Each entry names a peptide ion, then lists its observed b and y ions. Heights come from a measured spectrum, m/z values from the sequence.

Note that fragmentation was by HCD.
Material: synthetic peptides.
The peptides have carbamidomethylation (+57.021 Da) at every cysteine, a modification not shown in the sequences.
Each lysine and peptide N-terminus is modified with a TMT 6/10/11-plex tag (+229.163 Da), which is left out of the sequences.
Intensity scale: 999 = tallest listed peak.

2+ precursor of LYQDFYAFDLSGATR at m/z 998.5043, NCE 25
175.119|143 [y1]
343.254|571 [b1]
506.318|143 [b2]
604.341|999 [y6]
634.376|143 [b3]
749.403|714 [b4]
1130.572|143 [b7]
1247.605|428 [y11]
1392.667|571 [b9]
1653.754|285 [y14]

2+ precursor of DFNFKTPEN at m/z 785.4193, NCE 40
133.061|30 [y1]
345.197|999 [b1]
359.156|200 [y3]
460.204|50 [y4]
492.266|260 [b2]
555.821|360 [b5++]
606.308|579 [b3]
719.393|130 [b8++]
753.377|280 [b4]
817.462|60 [y5]
964.530|50 [y6]
1078.573|20 [y7]
1110.635|30 [b5]
1211.682|20 [b6]
1225.641|20 [y8]

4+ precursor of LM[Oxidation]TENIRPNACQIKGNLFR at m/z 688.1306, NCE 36
175.119|588 [y1]
343.254|235 [b1]
490.290|59 [b2]
549.638|59 [y12+++]
552.308|59 [b7++]
606.336|118 [y5]
639.367|59 [y14+++]
657.856|59 [b9++]
677.381|411 [y15+++]
693.374|59 [b10++]
718.406|118 [y10++]
720.395|529 [y16+++]
734.403|59 [b15+++]
754.078|118 [y17+++]
772.417|176 [b16+++]
775.427|118 [y11++]
810.112|59 [b17+++]
823.954|999 [y12++]
834.423|118 [b5]
859.134|118 [b18+++]

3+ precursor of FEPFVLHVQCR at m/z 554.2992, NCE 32
175.119|110 [y1]
335.150|60 [y2]
350.171|759 [y5++]
377.239|60 [b1]
406.713|240 [y6++]
456.248|50 [y7++]
463.208|450 [y3]
506.281|579 [b2]
550.311|190 [b7++]
562.277|889 [y4]
578.308|100 [y9++]
599.845|60 [b8++]
603.334|210 [b3]
663.874|40 [b9++]
699.336|999 [y5]
743.889|20 [b10++]
750.402|939 [b4]
812.420|559 [y6]
849.471|789 [b5]
911.488|130 [y7]
962.555|559 [b6]
1058.556|20 [y8]
1155.609|30 [y9]

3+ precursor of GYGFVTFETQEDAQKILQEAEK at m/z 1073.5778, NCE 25
376.276|638 [y1]
450.255|138 [b2]
576.355|234 [y3]
654.345|170 [b4]
705.398|106 [y4]
753.413|287 [b5]
808.493|999 [y10++]
833.457|255 [y5]
854.461|149 [b6]
866.006|117 [y11++]
946.541|234 [y6]
1001.529|170 [b7]
1137.096|138 [b16++]
1193.638|170 [b17++]
1233.660|128 [y17++]

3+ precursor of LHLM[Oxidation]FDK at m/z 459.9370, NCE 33
240.660|300 [b2++]
297.202|440 [b3++]
319.689|30 [y3++]
343.254|240 [b1]
370.720|380 [b4++]
376.276|410 [y1]
393.207|60 [y4++]
444.254|10 [b5++]
449.749|20 [y5++]
480.313|999 [b2]
491.303|410 [y2]
501.768|40 [b6++]
518.278|20 [y6++]
593.397|130 [b3]
638.371|440 [y3]
740.433|10 [b4]
785.406|40 [y4]

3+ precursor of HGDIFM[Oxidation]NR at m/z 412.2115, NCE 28
175.119|80 [y1]
184.118|190 [b1++]
212.629|60 [b2++]
270.142|859 [b3++]
289.162|140 [y2]
292.136|140 [y4++]
326.684|110 [b4++]
348.679|10 [y5++]
367.229|110 [b1]
400.219|30 [b5++]
424.251|60 [b2]
436.197|360 [y3]
473.736|10 [b6++]
539.278|999 [b3]
583.266|500 [y4]
652.362|250 [b4]
696.350|60 [y5]
799.430|30 [b5]
811.377|20 [y6]

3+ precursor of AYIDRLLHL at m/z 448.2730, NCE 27
132.102|100 [y1]
269.161|90 [y2]
326.219|70 [y5++]
382.245|10 [y3]
424.745|70 [b5++]
464.271|50 [b2]
481.287|100 [b6++]
537.829|999 [b7++]
577.355|20 [b3]
606.359|689 [b8++]
692.382|50 [b4]

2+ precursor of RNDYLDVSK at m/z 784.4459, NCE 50
376.276|439 [y1]
386.271|585 [b1]
463.308|366 [y2]
500.314|366 [b2]
503.761|49 [b6++]
562.376|195 [y3]
615.341|999 [b3]
677.403|73 [y4]
778.405|122 [b4]
891.489|122 [b5]
1006.516|317 [b6]

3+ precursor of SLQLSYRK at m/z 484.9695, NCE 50
317.202|999 [b1]
348.224|10 [y3++]
376.276|549 [y1]
430.286|919 [b2]
532.377|20 [y2]
558.345|819 [b3]
671.429|150 [b4]
758.461|70 [b5]
782.472|20 [y4]
895.556|20 [y5]
1023.615|10 [y6]